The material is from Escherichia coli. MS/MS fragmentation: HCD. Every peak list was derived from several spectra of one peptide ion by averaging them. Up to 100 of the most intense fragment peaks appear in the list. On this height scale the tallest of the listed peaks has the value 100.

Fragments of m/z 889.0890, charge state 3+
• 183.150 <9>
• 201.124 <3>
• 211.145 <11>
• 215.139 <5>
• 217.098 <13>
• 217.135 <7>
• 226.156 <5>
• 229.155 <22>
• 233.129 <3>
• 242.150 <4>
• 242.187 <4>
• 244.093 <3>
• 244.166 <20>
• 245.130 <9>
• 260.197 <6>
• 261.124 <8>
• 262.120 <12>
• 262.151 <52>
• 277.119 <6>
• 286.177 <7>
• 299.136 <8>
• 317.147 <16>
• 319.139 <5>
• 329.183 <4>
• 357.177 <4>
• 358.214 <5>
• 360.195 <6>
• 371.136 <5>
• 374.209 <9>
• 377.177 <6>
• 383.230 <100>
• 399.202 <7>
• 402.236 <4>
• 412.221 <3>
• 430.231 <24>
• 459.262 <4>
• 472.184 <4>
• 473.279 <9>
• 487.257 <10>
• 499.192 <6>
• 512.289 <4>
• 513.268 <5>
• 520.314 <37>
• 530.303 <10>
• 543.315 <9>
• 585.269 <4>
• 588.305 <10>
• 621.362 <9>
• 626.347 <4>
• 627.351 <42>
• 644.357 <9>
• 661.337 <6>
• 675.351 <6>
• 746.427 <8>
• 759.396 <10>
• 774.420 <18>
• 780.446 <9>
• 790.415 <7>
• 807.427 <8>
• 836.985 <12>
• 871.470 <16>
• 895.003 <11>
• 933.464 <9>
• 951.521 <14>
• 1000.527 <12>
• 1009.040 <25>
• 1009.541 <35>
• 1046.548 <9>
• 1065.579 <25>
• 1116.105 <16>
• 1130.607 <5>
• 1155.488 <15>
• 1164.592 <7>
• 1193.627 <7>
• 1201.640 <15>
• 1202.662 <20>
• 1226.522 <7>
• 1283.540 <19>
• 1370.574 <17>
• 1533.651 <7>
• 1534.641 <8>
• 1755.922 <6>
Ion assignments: y2-H2O = 242.19, y2 = 260.20, b3-H2O = 299.14, b3 = 317.15, a4 = 402.24, b4-H2O = 412.22, b4 = 430.23, y4 = 520.31, b5 = 543.32, y5 = 621.36, b6-H2O = 626.35, b6 = 644.36, y7 = 807.43, b10 = 1130.61
Proposed peptide: TSQLITPLFEYSGACSGCGETPYIK
How sure: fairly confident, 90%
PTMs: none | Chemical formula: C118H181N27O39S2 | Matched intensity: 15% | Bond coverage: 9 of 24 | Species: Escherichia coli